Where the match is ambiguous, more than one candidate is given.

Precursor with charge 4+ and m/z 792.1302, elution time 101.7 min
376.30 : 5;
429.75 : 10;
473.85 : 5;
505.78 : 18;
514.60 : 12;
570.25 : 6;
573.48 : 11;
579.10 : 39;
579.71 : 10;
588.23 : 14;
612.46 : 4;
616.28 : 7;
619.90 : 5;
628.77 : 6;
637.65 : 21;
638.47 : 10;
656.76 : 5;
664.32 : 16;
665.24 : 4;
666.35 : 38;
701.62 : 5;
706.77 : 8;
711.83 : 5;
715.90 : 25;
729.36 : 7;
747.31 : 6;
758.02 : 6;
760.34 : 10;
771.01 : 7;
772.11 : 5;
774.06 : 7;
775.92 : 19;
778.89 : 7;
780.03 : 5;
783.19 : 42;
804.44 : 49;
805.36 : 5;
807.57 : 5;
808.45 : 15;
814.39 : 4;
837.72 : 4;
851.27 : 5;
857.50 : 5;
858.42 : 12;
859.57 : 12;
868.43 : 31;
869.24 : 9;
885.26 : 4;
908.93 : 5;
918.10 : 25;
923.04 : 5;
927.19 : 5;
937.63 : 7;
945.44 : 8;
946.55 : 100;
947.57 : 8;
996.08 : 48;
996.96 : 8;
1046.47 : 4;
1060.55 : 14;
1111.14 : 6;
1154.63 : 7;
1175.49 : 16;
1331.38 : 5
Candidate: (tmt)-QEELESTEVGVQGGAFEGTHM(ox)GPFVER
Posterior probability: 99%
Mods: a TMT 6/10/11-plex tag on the N-terminus and oxidation on M21 | Mass error: -0.2 ppm | Matched intensity: 59% | Cleavages seen: 14 of 26 | Source protein: EH domain-containing protein 2 (EHD2, Q9NZN4) | Organism: Homo sapiens | Order not fixed by the main ion series: Q1-E3, F16-H20, M21-R27
Annotated peaks:
946.55	y18^2+
804.44	y15^2+
996.08	y19^2+
666.35	b10^2+
868.43	y16^2+
715.90	b11^2+
918.10	y17^2+
775.92	y14^2+
1175.49	b8
664.32	y19^3+
808.45	b13^2+
588.23	a3 or b8^2+
1060.55	y20^2+
859.57	y16-H2O^2+
858.42	b5
429.75	b5^2+
945.44	b6
729.36	b4
1154.63	y22^2+
616.28	b3
1111.14	y21^2+
747.31	y13^2+
711.83	y12^2+
851.27	y7
1046.47	b7

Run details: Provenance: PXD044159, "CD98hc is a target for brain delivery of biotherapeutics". Source organism: Homo sapiens. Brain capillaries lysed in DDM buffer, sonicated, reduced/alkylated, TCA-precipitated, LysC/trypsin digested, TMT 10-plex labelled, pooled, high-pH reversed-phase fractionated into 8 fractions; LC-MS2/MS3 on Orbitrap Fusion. Enzyme: trypsin. Acquired on Orbitrap Fusion with CID. Fragment m/z values are accurate only to about 0.5.